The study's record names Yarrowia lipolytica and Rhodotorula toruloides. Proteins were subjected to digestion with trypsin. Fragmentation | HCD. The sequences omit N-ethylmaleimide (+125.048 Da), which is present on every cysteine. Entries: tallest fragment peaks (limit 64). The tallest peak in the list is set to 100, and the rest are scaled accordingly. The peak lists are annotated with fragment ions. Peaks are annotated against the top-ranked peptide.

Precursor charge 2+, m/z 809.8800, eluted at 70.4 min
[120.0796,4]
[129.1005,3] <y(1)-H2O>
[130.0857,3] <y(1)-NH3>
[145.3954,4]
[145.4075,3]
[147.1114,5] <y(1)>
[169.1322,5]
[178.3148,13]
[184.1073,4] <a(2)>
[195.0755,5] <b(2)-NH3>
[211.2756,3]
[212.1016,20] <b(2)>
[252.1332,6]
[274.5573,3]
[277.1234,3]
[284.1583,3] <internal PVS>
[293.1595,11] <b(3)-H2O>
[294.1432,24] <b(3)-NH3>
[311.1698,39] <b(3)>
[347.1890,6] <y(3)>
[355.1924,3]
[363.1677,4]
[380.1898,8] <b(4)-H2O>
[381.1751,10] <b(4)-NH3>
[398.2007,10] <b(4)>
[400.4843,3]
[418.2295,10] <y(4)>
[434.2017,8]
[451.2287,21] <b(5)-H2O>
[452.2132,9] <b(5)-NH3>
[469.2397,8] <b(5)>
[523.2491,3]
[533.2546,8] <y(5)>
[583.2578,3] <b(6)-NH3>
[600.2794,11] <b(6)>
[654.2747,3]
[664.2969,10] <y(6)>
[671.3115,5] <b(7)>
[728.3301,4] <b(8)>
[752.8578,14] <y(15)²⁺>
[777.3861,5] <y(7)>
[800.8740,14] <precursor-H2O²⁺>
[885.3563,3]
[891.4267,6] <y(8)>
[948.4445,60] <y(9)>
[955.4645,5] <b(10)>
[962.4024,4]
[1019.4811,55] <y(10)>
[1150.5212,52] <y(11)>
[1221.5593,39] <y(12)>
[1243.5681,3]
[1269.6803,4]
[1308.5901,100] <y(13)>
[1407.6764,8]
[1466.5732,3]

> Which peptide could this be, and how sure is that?
1) NPVSAMAGNLMDAAEK: 99%

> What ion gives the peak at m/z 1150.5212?
The annotation at m/z 1150.5212 is y(11), which stands for the last 11 residues (MAGNLMDAAEK), charge 1+.

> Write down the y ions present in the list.
y1, y3, y4, y5, y6, y7, y8, y9, y10, y11, y12, y13 and y15.

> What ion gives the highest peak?
m/z 1308.5901 = y(13); the last 13 residues (SAMAGNLMDAAEK), charge 1+.

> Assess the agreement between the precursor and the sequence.
Error -2.2 ppm vs. calculated m/z 809.8818.